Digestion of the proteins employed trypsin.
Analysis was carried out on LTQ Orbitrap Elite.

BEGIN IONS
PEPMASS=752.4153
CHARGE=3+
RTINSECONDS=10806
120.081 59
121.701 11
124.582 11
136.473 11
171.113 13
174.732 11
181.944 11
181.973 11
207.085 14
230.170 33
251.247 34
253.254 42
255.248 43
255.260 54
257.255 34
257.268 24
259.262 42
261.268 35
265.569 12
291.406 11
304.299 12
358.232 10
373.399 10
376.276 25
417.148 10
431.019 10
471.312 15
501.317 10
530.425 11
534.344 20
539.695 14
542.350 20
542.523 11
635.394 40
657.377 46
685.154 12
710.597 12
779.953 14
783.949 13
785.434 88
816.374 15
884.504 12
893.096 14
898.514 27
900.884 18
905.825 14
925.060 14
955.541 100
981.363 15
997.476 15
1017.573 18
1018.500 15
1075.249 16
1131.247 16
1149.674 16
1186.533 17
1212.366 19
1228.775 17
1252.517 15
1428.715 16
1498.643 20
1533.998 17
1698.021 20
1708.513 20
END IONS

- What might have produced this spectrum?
  (tmt)-QLADQLGLEFFETSAK(tmt) 99%

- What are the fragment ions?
    955.54 b7
  785.43 b5
  120.08 Imm-F
  657.38 b4
  635.39 y4
  230.17 intact tag
  898.51 b6
  376.28 y1
  542.35 b3
  534.34 y3
  471.31 b2
  358.23 b1

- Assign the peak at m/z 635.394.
  m/z 635.394 corresponds to y4, i.e. the last 4 residues (TSAK), charge 1+.

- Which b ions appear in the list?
  b1, b2, b3, b4, b5, b6 and b7.

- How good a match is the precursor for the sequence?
  The error is -0.5 ppm relative to the theoretical m/z of 752.4156.

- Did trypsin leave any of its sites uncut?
  Missed cleavages: none.